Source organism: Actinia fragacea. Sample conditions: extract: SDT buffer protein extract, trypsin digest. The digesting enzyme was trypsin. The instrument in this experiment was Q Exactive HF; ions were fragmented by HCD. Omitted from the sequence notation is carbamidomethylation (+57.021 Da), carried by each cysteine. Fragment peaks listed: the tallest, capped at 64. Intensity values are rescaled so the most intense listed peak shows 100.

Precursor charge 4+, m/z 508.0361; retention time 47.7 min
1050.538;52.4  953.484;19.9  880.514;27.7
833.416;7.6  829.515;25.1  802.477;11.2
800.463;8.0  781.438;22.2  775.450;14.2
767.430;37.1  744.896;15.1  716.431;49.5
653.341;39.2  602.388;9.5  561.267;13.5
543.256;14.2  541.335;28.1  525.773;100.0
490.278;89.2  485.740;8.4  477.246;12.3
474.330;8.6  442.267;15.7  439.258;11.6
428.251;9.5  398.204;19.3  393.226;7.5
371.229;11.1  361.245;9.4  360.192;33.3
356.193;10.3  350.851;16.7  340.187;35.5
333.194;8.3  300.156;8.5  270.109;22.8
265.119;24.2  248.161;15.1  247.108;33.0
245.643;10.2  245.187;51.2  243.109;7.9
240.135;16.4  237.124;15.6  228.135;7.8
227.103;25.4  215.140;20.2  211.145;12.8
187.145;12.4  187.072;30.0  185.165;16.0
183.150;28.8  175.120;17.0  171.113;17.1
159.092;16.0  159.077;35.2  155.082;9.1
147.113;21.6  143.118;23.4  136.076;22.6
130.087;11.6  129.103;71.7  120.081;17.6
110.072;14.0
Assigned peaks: [(175.120, "y(1)"), (393.226, "y(3)"), (490.278, "y(4)"), (245.643, "y(4)++"), (653.341, "y(5)"), (781.438, "y(6)"), (953.484, "y(8)"), (477.246, "y(8)++"), (1050.538, "y(9)"), (525.773, "y(9)++"), (350.851, "y(9)+++"), (744.896, "y(13)++"), (171.113, "b(2)"), (300.156, "b(3)"), (428.251, "b(4)"), (541.335, "b(5)"), (767.430, "b(7)"), (880.514, "b(8)"), (143.118, "a(2)"), (155.082, "PG internal"), (183.150, "LP-CO internal"), (211.145, "LP internal"), (227.103, "PE internal"), (270.109, "PGD internal"), (340.187, "LPE internal"), (371.229, "EKL internal"), (398.204, "PGDK internal"), (439.258, "PEIV internal"), (442.267, "AEKL internal"), (561.267, "PGDKY internal"), (120.081, "imm F"), (136.076, "imm Y")]
Candidate: VAEKLPEIVPGDKYPFAR
Estimated probability: 99%
Runners-up: none close
PTMs: none | Molecular formula: C95H149N23O26 | Theoretical neutral mass: 2028.1044 Da | Bond coverage: 13 of 17 | Observed mass: 2028.115 Da | Residues the ladder does not order: V1-A2, P6-E7, G11-D12, F16-A17